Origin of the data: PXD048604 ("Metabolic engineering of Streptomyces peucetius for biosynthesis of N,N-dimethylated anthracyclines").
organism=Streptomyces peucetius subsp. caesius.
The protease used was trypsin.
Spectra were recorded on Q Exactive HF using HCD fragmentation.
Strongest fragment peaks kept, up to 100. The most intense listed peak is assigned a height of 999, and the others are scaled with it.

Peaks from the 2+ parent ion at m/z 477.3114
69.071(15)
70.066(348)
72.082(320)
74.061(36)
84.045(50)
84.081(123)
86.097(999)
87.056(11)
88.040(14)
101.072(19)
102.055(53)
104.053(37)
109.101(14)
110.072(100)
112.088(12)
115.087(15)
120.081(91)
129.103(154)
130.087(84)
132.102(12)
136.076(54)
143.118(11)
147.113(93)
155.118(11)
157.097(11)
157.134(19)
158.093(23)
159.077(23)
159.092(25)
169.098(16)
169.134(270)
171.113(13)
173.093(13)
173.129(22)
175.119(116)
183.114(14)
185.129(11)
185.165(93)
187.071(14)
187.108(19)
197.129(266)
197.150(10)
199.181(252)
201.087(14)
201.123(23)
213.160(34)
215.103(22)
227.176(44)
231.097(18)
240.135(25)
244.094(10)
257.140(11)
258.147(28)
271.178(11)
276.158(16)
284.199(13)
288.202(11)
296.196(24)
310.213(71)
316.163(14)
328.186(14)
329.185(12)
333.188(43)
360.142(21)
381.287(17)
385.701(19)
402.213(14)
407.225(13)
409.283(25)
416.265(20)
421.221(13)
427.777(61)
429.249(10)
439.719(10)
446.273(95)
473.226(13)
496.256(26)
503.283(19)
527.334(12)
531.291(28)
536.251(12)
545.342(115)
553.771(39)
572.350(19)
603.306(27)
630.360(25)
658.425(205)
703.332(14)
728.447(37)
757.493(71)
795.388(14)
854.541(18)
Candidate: VPVLVLSAR (0.99)
Formula: C44H80N12O11
Monoisotopic mass: 952.6070 Da
Error: +1.4 ppm
Matched intensity: 62%
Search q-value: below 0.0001
Observed mass: 952.608 Da
Assigned peaks: y1 175.119, y3 333.188, y4 446.273, y5 545.342, y6 658.425, y7 757.493, y8 854.541, y8²⁺ 427.777, b2 197.129, b3 296.196, b4 409.283, y1-NH3 158.093, y3-NH3 316.163, y4-NH3 429.249, y5-H2O 527.334, a2 169.134, a4 381.287, internal-SA 159.077, internal-LS-CO 173.129, internal-LS-H2O 183.114, internal-VL-CO 185.165, internal-LS 201.123, internal-VL 213.160, internal-PVL 310.213, immonium P 70.066, immonium V 72.082, immonium L/I 86.097, immonium R-NH3 112.088